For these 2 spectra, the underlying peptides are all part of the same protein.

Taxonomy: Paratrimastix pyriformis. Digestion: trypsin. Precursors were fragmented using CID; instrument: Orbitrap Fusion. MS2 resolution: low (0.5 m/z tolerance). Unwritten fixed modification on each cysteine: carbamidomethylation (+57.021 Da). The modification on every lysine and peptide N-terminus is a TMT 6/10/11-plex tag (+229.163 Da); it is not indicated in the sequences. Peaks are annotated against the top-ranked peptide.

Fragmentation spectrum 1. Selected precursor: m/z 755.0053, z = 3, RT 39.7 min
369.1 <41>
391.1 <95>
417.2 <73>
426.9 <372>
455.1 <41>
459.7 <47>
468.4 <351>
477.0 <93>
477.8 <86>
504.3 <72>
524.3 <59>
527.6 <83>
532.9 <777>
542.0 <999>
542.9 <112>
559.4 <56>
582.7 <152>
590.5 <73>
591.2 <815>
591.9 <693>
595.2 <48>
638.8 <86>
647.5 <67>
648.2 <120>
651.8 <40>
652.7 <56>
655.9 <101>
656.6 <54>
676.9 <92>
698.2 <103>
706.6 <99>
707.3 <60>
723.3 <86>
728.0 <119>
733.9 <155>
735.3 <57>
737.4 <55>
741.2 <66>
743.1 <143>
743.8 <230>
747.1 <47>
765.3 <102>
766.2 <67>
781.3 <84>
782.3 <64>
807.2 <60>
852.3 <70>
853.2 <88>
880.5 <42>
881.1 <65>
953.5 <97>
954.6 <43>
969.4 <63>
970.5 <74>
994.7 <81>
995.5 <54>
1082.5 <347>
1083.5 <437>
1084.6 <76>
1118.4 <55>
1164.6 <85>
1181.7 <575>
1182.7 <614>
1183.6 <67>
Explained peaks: 391.1 (b5++), 426.9 (b6++), 504.3 (y4), 542.0 (b8++), 590.5 (b9++), 591.2 (y11++), 595.2 (b3), 638.8 (b10-H2O++), 648.2 (b10++), 655.9 (y12++), 706.6 (y13++), 765.3 (y7), 781.3 (b5), 852.3 (b6), 880.5 (b15++), 953.5 (b7), 954.6 (b7 isotope), 969.4 (y9), 994.7 (b17++), 1082.5 (b8), 1181.7 (y11)
Interpretation: HNNGEATEPDGM[Oxidation]GGFNNTR, probability 99%

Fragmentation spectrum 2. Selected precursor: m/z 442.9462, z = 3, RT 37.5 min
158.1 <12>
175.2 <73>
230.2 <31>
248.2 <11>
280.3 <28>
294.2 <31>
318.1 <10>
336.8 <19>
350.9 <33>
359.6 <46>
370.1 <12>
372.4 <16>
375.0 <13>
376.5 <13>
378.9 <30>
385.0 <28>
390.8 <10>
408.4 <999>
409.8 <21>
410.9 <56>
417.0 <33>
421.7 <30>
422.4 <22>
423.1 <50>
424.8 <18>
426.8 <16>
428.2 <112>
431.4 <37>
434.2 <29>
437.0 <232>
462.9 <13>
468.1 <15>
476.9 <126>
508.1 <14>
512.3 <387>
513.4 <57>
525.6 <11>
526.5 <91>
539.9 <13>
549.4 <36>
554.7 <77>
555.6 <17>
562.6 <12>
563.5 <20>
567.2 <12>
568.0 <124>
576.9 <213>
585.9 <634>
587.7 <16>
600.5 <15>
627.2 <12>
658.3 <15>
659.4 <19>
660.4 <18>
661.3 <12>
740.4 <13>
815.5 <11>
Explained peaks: 175.2 (y1), 294.2 (b1++), 350.9 (b2++), 408.4 (b3++), 437.0 (prec-H2O+++), 476.9 (b4++), 512.3 (y4), 513.4 (y4 isotope), 526.5 (b5++), 568.0 (b6-H2O++), 576.9 (b6++)
Interpretation: KLDHVTR, probability 99%

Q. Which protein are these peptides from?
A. AMP-activated protein kinase glycogen-binding domain-containing protein (PAPYR_6562, A0ABQ8UGH8).

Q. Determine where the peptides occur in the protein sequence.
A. KLDHVTR (21-27), HNNGEATEPDGMGGFNNTR (236-254).

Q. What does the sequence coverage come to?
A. That is 26 of 301 residues, so 9%.